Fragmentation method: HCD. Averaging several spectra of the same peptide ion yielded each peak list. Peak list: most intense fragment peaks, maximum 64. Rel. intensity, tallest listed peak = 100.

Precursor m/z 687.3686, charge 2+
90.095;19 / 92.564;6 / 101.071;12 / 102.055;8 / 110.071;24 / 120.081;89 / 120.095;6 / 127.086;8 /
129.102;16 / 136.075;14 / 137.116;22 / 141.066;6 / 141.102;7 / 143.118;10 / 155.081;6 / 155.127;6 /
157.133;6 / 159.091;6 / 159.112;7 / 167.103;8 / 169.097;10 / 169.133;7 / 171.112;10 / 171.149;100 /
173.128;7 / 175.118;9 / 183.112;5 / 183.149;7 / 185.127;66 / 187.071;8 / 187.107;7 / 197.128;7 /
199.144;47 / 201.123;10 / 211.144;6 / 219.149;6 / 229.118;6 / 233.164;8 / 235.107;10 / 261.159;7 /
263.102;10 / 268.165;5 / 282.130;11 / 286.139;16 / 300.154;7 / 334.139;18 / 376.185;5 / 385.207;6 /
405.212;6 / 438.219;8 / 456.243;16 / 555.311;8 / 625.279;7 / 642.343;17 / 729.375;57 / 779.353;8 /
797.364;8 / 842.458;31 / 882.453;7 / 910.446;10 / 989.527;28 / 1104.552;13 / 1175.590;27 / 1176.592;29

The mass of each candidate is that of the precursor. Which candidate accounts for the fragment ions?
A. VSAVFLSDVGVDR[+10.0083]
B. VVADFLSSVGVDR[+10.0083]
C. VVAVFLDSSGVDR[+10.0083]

It's B: VVADFLSSVGVDR[+10.0083].

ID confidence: 99%
Interpreted peaks: 120.08 imm F | 143.12 VA-28 internal | 159.11 SV-28 internal | 169.10 SV-18 internal | 171.11 VA internal | 171.15 a2 | 173.13 LS-28 internal | 183.11 LS-18 internal | 185.13 y1 | 187.07 AD internal | 187.11 SV internal | 199.14 b2 | 201.12 LS internal | 233.16 FL-28 internal | 235.11 DF-28 internal | 261.16 FL internal | 263.10 DF internal | 286.14 VAD internal | 300.15 y2 | 334.14 ADF internal | 376.19 DFL internal | 385.21 b4 | 456.24 y4 | 555.31 y5 | 642.34 y6 | 729.38 y7 | 842.46 y8 | 989.53 y9 | 1104.55 y10 | 1175.59 y11 | 1176.59 y11 iso1